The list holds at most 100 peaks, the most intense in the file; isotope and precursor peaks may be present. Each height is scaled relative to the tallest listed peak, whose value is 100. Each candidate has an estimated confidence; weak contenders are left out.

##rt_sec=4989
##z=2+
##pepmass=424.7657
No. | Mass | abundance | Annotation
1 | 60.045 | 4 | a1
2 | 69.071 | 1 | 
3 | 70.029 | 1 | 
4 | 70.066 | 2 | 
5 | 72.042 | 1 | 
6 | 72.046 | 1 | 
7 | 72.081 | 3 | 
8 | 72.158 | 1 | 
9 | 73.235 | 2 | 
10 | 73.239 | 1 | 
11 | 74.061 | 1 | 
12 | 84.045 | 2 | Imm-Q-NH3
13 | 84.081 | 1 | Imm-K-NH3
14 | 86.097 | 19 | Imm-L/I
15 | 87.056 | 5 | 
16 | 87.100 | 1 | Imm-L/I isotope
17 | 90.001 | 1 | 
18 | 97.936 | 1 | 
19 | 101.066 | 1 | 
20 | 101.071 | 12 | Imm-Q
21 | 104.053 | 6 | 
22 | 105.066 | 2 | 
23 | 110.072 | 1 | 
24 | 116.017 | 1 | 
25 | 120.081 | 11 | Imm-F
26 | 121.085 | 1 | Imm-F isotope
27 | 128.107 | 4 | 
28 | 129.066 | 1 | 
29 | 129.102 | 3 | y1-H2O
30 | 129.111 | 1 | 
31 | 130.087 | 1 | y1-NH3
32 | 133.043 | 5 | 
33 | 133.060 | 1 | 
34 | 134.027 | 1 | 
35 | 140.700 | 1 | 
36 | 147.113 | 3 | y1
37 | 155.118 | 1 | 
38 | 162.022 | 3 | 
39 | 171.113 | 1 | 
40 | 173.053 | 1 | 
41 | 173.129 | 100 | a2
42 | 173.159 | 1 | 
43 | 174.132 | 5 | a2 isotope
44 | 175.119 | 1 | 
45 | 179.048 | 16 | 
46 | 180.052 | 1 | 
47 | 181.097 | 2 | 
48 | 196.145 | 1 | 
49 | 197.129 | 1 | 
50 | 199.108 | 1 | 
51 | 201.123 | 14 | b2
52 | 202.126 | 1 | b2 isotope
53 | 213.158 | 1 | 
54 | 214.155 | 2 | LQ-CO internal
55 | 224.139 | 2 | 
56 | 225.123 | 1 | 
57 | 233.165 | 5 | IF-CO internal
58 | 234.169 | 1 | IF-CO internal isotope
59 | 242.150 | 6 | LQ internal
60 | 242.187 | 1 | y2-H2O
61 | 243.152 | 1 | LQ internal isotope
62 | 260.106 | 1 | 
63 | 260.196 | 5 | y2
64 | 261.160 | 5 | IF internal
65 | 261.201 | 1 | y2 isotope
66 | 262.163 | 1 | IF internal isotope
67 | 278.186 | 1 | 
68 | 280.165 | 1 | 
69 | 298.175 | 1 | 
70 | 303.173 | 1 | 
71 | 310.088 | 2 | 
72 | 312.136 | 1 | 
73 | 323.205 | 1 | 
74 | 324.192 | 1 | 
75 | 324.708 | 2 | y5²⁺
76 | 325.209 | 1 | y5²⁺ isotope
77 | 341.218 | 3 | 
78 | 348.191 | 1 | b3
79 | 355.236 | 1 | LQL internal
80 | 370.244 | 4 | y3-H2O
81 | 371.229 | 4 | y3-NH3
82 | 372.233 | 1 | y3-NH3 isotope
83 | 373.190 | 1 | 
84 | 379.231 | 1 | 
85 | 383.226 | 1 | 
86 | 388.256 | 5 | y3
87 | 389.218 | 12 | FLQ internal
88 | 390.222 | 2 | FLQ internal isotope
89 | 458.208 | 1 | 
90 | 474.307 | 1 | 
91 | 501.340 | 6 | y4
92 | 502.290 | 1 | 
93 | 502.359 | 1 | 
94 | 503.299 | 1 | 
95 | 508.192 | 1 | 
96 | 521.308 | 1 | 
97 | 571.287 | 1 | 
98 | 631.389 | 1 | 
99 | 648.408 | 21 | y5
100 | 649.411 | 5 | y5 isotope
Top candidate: SIFLQLK, 99%
Mods: none
Chemical formula: C41H69N9O10
Calculated monoisotopic mass: 847.5167 Da
Mass error: +0.1 ppm
Matched intensity: 78%
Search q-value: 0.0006
Source protein: Clathrin light chain (NEMVEDRAFT_v1g175828, A7SZR4)
Measured neutral mass: 847.517 Da

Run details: Taxonomy: Nematostella vectensis. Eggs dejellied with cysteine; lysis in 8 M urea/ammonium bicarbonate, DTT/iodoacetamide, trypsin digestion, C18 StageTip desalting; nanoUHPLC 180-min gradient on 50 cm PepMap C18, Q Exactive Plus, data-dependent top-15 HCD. The peptides result from digestion with trypsin. Fragment ions were generated by HCD.